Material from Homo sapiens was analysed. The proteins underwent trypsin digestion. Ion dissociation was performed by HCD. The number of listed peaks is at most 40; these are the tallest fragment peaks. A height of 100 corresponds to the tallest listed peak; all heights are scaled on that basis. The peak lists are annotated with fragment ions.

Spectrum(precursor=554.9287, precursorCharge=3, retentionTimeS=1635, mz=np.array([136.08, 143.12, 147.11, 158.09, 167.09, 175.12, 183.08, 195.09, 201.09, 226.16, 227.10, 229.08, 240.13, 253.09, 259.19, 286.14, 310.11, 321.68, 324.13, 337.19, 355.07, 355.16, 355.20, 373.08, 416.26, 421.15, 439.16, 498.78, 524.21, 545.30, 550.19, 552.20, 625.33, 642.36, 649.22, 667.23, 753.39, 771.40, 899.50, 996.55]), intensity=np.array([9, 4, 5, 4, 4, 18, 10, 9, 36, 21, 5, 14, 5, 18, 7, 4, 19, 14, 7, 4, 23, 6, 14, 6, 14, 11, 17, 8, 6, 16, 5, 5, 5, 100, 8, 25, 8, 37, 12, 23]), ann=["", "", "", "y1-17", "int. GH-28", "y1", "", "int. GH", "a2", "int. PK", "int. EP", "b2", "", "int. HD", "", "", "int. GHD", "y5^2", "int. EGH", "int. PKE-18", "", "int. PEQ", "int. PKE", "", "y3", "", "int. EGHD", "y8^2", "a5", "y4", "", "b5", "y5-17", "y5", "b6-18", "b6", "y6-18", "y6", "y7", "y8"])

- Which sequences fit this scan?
  [Acetyl]-GEEGHDPKEPEQLR
Estimated confidence: confident